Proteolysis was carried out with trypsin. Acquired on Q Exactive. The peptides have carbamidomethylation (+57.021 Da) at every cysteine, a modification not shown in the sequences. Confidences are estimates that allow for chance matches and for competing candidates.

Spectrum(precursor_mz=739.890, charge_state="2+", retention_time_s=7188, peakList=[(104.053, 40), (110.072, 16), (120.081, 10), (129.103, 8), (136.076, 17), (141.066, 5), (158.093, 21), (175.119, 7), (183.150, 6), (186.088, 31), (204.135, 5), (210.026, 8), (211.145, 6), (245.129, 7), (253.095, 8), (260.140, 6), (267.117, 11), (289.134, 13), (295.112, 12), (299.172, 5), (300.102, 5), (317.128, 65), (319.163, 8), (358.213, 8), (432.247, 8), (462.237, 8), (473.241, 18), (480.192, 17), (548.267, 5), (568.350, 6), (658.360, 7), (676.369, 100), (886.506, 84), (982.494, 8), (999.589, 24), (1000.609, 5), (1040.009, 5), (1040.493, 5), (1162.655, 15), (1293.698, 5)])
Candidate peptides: {"NAMYLPIPFIDGK": 0.99}
Mods: none; Molecular formula: C70H107N15O18S; Calculated monoisotopic mass: 1477.7639 Da; Bonds covered: 8 of 12; Neutral mass: 1477.765 Da; Order not shown by the fragments: N1-A2, P6-I7, P8-F9, G12-K13
Peak labels: imm. M = 104.053, imm. F = 120.081, y1-H2O = 129.103, imm. Y = 136.076, a2 = 158.093, internal LP-CO = 183.150, b2 = 186.088, y2 = 204.135, internal LP = 211.145, internal PF = 245.129, internal MY-CO = 267.117, a3 = 289.134, internal MY = 295.112, b3-NH3 = 300.102, b3 = 317.128, y3 = 319.163, internal IPF = 358.213, y4 = 432.247, internal PFID = 473.241, b4 = 480.192, internal PIPFI = 568.350, y6-H2O = 658.360, y6 = 676.369, y8 = 886.506, y9 = 999.589, y10 = 1162.655, y11 = 1293.698